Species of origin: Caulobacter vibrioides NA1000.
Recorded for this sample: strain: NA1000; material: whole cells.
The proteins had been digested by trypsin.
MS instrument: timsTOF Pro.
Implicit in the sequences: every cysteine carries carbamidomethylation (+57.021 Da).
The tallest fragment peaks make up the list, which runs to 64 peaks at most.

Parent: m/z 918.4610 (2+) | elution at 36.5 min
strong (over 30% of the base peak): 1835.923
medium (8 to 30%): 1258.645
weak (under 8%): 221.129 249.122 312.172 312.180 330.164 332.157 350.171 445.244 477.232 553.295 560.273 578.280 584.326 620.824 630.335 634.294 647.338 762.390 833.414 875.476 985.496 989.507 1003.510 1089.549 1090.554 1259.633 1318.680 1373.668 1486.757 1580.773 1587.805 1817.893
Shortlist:
#1 TFTIDPATGVWPTHHR (prob. 0.99)
PTMs: none
Precursor mass error: -2.2 ppm
Share of listed intensity explained: 88%
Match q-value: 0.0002
From protein: Succinate--CoA ligase [ADP-forming] subunit beta (sucC, B8GYZ1)
Location: 156-171
Measured neutral mass: 1834.907 Da
Peptide ends: one end was not made by the enzyme
Stretches of unproven order: T1-F2, P6-A7, G9-V10, P12-H14, H15-R16
Peak identities:
221.129: a(2)
249.122: b(2)
312.180: y(2)
330.164: int(TID)
332.157: b(3)-18
350.171: b(3)
445.244: b(4)-18
477.232: int(FTID)
560.273: b(5)-18
578.280: b(5)
620.824: y(11)-18^2
647.338: y(5)
833.414: y(6)
985.496: b(10)-18
989.507: y(8)
1003.510: b(10)
1090.554: y(9)
1258.645: y(11)
1373.668: y(12)
1486.757: y(13)
1587.805: y(14)
1835.923: prec